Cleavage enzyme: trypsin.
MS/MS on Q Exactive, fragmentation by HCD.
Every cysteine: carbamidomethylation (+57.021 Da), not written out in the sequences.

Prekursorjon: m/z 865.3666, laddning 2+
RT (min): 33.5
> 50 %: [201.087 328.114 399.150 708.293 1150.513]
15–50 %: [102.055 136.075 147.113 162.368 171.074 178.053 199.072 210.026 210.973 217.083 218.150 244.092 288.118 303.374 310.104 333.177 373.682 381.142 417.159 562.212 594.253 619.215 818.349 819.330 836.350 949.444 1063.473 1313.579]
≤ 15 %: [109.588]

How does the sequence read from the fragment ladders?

For precursor m/z 865.3666 and charge 2+: neutral mass 1728.719 Da.

Here is the y series, read from the C-terminus and starting from water plus a proton (19.018):
y1 147.113: +128.095 = K
y2 218.150: +71.037 = A
y3 333.177: +115.027 = possibly D
y5 594.253: +261.076 = tentatively C(+57.02) + T, or M(+15.99) + N, order unknown
y6 708.293: +114.040 = N
y7 836.350: +128.057 = Q
y8 949.444: +113.094 = L/I
y9 1063.473: +114.029 = N
y10 1150.513: +87.040 = S
y11 1313.579: +163.066 = Y
The gap from the last y ion to the whole peptide (MH+) is 416.15, which corresponds to a gap, not read here

The b series is read from the N-terminus and starts from a proton (1.007):
b2 217.083: +216.076 = tentatively D + T, or E + S, order unknown
b4 417.159: +200.076 = tentatively A + E, order unknown

From these steps alone: (216.076 Da)(200.076 Da)YSNLQN(261.076 Da)(115.027 Da)AK. Each L may be isoleucine.

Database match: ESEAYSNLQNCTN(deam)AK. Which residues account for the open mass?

216.076: ES, 216.075 by calculation
200.076: EA, 200.080 by calculation
261.076: C(cam)T, 261.078 by calculation
115.027: N(deam), 115.027 by calculation
The peptide's calculated mass is 1728.726 Da.

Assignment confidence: 0.98
Peak annotations: a1 (102.055); imm(Y) (136.075); y1 (147.113); b2-H2O (199.072); int. EA (201.087); b2 (217.083); y2 (218.150); int. SEA (288.118); b3-H2O (328.114); y3 (333.177); b4-H2O (399.150); b4 (417.159); b5-H2O (562.212); y5 (594.253); y6 (708.293); y7-H2O (818.349); y7-NH3 (819.330); y7 (836.350); y8 (949.444); y9 (1063.473); y10 (1150.513); y11 (1313.579)